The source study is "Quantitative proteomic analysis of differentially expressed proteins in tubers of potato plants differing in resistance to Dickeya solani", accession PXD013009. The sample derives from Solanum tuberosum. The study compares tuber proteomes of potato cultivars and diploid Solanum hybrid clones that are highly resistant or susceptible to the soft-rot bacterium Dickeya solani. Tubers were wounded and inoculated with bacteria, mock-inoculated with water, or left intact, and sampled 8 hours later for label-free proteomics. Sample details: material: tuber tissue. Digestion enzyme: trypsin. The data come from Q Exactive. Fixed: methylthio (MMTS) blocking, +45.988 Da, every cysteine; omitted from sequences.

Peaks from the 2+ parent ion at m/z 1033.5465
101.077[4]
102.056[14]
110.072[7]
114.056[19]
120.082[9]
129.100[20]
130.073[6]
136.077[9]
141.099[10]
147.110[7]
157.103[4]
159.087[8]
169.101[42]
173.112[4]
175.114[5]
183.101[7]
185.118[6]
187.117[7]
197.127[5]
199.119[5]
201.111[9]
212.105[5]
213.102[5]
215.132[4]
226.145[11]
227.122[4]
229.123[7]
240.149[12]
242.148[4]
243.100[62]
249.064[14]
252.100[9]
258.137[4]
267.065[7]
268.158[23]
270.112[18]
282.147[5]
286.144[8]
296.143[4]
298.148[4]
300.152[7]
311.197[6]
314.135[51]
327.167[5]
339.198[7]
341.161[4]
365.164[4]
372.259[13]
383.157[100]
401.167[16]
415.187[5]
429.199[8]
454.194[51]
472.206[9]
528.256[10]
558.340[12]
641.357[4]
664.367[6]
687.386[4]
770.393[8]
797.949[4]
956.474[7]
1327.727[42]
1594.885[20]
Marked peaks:
102.056,Imm-E
114.056,b1
147.110,y1
197.127,int(VP)
243.100,b2
286.144,a3
314.135,b3
327.167,int(ASAP)
372.259,y3
383.157,b4-18
401.167,b4
454.194,b5-18
472.206,b5
558.340,y4
664.367,y11^2
687.386,y5
797.949,y14^2
1327.727,y11
1594.885,y14
Peptide: [Acetyl]-AEASAPAVPSTELLEWPKK (confidence 99%)
Molecular formula: C94H148N22O30
Monoisotopic mass: 2065.0732 Da
Precursor error: +2.6 ppm
Explained intensity: 55%
Bonds covered: 10 of 18
Order taken from the database: P6-V8, P9-L14, P17-K18